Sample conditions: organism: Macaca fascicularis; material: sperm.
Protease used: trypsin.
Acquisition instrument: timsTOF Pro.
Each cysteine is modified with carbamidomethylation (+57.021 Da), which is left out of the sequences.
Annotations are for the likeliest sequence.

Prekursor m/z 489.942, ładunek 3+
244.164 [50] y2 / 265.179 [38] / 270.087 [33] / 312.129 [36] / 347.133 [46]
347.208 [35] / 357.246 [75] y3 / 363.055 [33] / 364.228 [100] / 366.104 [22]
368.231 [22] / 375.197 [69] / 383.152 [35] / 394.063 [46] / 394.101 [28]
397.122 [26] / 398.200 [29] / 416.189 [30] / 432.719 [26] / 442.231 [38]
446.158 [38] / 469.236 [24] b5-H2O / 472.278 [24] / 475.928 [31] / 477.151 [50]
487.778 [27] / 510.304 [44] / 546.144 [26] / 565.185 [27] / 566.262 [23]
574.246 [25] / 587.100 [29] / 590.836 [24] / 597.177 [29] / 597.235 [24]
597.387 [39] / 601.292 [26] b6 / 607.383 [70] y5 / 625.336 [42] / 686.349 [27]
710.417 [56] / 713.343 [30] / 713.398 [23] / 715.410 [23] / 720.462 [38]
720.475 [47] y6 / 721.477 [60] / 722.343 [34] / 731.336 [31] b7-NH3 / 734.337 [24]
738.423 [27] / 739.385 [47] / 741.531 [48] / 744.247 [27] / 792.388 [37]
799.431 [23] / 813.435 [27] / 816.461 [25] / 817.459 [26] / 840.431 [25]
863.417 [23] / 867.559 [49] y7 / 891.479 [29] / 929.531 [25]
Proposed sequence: SAITNNFLLHLPK
Probability: 0.90
Competing matches: none found
Intensity explained: 16%; Observed mass: 1466.804 Da